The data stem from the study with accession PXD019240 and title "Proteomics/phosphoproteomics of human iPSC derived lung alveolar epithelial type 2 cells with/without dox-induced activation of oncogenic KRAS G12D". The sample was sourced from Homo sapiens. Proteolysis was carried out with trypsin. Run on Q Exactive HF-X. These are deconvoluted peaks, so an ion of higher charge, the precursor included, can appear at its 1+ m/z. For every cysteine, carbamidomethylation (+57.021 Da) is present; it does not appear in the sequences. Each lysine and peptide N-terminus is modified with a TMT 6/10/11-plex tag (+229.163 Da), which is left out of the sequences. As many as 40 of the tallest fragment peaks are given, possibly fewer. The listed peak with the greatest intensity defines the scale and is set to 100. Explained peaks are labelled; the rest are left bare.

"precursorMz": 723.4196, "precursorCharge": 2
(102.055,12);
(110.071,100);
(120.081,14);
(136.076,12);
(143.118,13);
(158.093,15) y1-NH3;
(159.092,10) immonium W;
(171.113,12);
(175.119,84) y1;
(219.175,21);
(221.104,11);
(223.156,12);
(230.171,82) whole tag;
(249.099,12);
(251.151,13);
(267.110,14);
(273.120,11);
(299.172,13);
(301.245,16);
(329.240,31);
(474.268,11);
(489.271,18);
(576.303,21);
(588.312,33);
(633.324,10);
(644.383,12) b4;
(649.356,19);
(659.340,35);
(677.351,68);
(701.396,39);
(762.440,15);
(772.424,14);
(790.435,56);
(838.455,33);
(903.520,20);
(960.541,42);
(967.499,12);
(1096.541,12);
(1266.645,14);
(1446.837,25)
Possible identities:
- SVLDLSLQWR [60%]